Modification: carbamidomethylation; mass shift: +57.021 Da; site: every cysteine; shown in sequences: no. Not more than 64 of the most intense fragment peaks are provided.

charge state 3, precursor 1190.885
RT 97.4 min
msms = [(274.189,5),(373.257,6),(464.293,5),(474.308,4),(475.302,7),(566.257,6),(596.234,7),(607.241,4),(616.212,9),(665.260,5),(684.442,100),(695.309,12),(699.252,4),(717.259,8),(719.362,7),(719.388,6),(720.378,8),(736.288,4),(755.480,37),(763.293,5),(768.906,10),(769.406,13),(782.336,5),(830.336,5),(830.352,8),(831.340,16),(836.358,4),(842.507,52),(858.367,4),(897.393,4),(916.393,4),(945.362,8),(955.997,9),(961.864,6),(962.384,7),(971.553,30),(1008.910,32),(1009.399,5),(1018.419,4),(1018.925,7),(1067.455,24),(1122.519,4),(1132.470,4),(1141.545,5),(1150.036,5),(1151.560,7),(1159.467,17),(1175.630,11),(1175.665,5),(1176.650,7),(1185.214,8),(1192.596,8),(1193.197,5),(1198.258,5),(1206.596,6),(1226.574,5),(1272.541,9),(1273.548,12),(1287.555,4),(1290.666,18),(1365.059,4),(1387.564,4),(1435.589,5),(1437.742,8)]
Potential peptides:
1. YYECTIDDVLDDGTCTIVFDGFESAPLTVVR, near certain, 99%
Mods: only the fixed ones; Chemical formula: C157H236N36O55S2; Theoretical neutral mass: 3569.6218 Da; Explained intensity: 61%; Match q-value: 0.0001; Measured neutral mass: 3569.633 Da; Stretches of unproven order: Y1-C4, D8-V9, D12-T14, C15-I17, G21-F22, P26-L27, V30-R31
Fragment assignments: 274.189 (y2) | 373.257 (y3) | 474.308 (y4) | 684.442 (y6) | 755.480 (y7) | 842.507 (y8) | 971.553 (y9) | 1175.630 (y11) | 1290.666 (y12) | 1437.742 (y13) | 719.362 (y13²⁺) | 768.906 (y14²⁺) | 955.997 (y17²⁺) | 1150.036 (y21²⁺) | 1206.596 (y22²⁺) | 616.212 (b4) | 717.259 (b5) | 830.336 (b6) | 945.362 (b7) | 1159.467 (b9) | 1272.541 (b10) | 1387.564 (b11) | 1141.545 (y21-NH3²⁺) | 699.252 (b5-H2O) | 1185.214 (parent-NH3³⁺) | 769.406 (y14²⁺ 13C) | 1273.548 (b10 13C)

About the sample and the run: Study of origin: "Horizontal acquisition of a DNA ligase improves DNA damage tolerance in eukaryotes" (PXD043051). The sample was obtained from Adineta vaga. Conditions of this sample: material: whole animal soluble protein extract. The enzyme used for digestion was trypsin. For these measurements the instrument was timsTOF Pro.